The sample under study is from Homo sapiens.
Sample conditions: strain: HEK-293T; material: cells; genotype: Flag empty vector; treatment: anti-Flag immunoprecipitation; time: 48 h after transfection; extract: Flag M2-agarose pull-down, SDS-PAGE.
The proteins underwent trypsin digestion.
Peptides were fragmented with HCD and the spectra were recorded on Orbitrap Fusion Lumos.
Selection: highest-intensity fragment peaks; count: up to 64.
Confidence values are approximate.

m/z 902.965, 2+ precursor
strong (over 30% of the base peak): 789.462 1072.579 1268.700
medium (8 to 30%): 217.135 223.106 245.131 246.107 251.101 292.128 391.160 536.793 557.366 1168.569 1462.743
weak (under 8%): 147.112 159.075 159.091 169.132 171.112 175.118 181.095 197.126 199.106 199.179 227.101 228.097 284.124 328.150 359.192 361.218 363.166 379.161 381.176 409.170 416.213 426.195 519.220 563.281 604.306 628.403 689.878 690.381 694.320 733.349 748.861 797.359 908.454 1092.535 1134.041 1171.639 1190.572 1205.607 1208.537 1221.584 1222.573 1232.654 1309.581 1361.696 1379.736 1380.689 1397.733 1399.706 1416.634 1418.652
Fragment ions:
- 175.118: y1 +R
- 361.218: y3 +VS
- 789.462: y7
- 1072.579: y10 +PAD
- 536.793: y10++
- 1171.639: y11 +V
- 1268.700: y12 +P
- 159.075: b2 +SA
- 246.107: b3 +S
- 409.170: b4 +Y
- 733.349: b7 +QPV
- 1379.736: y13-NH3
- 689.878: y13-H2O++
- 690.381: y13-NH3++
- 228.097: b3-H2O
- 391.160: b4-H2O
- 519.220: b5-H2O
- 381.176: a4
- 169.132: int PV-CO
- 197.126: int PV
- 223.106: int SY-CO
- 251.101: int SY
- 284.124: int PAD
- 292.128: int YQ
- 379.161: int SYQ
Interpretation: SASYQPVPADPFAIVSR [confident]
Modified residues: none | Formula: C82H125N21O25 | Bond coverage: 9 of 16 | Cleavage: one end was not made by the enzyme | Residues whose order the peaks leave open: S1-A2, P8-D10, P11-I14, V15-S16